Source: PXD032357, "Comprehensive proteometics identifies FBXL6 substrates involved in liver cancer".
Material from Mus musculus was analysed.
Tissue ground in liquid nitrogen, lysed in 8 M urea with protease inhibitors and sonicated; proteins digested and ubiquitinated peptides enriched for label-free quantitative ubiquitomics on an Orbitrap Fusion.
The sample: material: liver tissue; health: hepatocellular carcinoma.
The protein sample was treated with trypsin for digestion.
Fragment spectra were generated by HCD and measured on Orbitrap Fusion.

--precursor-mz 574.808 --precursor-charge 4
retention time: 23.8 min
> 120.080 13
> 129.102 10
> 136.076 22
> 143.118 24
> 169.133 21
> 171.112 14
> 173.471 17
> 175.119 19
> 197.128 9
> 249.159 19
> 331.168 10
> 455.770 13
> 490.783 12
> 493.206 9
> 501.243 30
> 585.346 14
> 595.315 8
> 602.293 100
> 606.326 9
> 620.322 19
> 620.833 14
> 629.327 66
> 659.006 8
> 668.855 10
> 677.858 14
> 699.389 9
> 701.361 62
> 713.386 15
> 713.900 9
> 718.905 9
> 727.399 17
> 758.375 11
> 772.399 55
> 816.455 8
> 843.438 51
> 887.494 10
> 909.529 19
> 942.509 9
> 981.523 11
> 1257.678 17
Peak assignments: 175.119 is y1 +R | 501.243 is y3 +YY | 602.293 is y4 +T | 701.361 is y5 +V | 772.399 is y6 +A | 843.438 is y7 +A | 942.509 is y8 +V | 1257.678 is b11 | 629.327 is b11²⁺ | 677.858 is b12²⁺ +P | 727.399 is b13²⁺ +V | 620.322 is b11-H2O²⁺ | 668.855 is b12-H2O²⁺ | 249.159 is a2 | 143.118 is internal VA-CO | 169.133 is internal PV-CO | 171.112 is internal VA | 197.128 is internal PV | 136.076 is imm(Y)
ID: YIK[GG]HISSVTGGPVAAVTYYR
Probability: 90%
Not ruled out: none close
Elemental formula: C105H162N28O30 | Calculated mass: 2295.2012 Da | Precursor neutral mass: 2295.203 Da | Order not fixed by the main ion series: Y1-G11